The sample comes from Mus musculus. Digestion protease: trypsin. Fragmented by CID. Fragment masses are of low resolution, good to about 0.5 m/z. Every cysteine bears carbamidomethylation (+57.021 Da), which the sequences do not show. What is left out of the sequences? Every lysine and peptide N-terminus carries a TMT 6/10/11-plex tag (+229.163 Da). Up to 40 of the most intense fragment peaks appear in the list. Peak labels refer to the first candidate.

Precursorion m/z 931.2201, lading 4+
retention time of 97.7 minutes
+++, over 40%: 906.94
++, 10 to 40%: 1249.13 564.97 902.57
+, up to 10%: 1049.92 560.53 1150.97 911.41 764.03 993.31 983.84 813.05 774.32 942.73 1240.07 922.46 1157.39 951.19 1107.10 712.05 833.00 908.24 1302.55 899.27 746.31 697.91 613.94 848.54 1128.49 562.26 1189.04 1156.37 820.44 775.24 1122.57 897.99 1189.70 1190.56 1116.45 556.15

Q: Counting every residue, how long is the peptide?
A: Number of residues: 26.

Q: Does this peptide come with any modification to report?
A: Yes, it is modified: phosphorylation on S8.

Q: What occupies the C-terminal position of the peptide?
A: K (lysine).

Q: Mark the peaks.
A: 560.53 y5++, 564.97 b8-H3PO4++, 712.05 b10++, 764.03 b12-H3PO4++, 774.32 b5, 775.24 b5 iso1, 813.05 b12++, 833.00 y18+++, 902.57 a6, 906.94 parent-H3PO4++++, 942.73 y12++, 1049.92 y14++ or b18-H3PO4++, 1107.10 y15++, 1249.13 y18++

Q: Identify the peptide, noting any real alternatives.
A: QGFPDRES[+79.9663]PVSDLTSTGLYQDKQEEK
How sure: 95%